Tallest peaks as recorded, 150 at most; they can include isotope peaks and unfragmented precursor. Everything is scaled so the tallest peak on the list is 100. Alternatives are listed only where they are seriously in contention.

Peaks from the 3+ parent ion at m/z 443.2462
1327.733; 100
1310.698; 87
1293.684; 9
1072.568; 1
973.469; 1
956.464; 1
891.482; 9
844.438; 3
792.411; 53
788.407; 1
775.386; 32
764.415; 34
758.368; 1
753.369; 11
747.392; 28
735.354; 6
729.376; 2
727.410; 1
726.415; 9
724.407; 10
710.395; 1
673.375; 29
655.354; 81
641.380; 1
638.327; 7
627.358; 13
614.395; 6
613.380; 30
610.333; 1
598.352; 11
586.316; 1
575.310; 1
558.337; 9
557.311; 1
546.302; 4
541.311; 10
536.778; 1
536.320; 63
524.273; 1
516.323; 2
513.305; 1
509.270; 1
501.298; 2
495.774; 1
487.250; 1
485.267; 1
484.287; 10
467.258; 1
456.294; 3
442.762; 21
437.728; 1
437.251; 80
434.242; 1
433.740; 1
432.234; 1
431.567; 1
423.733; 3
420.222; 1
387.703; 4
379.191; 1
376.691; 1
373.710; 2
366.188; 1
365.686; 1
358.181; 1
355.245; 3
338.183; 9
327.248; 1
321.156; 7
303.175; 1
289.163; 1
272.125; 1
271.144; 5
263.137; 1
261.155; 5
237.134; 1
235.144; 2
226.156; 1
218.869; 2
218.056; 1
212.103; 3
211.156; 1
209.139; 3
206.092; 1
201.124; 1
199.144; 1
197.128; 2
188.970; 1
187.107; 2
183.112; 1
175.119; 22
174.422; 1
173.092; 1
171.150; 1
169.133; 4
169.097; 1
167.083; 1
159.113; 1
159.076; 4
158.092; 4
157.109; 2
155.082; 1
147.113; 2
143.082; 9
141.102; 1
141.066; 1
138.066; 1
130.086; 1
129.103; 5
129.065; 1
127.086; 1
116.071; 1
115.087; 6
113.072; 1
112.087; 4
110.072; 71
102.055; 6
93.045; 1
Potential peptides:
1) RVVEGNHVVYR, secure, 99%
Modifications: none; Calculated mass: 1326.7157 Da; Mass error: +0.8 ppm; Share of listed intensity explained: 57%; Backbone bonds with an ion: 10 of 10; From protein: Cytohesin-3 (CYTH3, O43739); Location: 350-360; Taxon: Homo sapiens
Peak identities:
* 175.12 = y1
* 338.18 = y2
* 437.25 = y3
* 536.32 = y4
* 673.38 = y5
* 844.44 = y7
* 487.25 = y8++
* 1072.57 = y9
* 536.78 = y9++
* 586.32 = y10++
* 355.25 = b3
* 484.29 = b4
* 541.31 = b5
* 655.35 = b6
* 792.41 = b7
* 891.48 = b8
* 495.77 = b9++
* 157.11 = y1-H2O
* 158.09 = y1-NH3
* 321.16 = y2-NH3
* 420.22 = y3-NH3
* 956.46 = y8-NH3
* 467.26 = b4-NH3
* 638.33 = b6-NH3
* 775.39 = b7-NH3
* 387.70 = b7-H2O++
* 437.73 = b8-NH3++
* 327.25 = a3
* 456.29 = a4
* 627.36 = a6
* 764.42 = a7
* 171.15 = internal VV-CO
* 199.14 = internal VV
* 209.14 = internal HV-CO
* 235.14 = internal VY-CO
* 237.13 = internal HV
* 263.14 = internal VY
* 102.06 = immonium E
* 110.07 = immonium H
* 112.09 = immonium R-NH3

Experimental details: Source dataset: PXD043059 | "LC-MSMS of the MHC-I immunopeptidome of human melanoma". Biological source: Homo sapiens. Sample conditions: extract: MHC class I immunoprecipitated peptides. Was there a digestion step? No, the peptides were measured without protease treatment. Instrument of acquisition: orbitrap.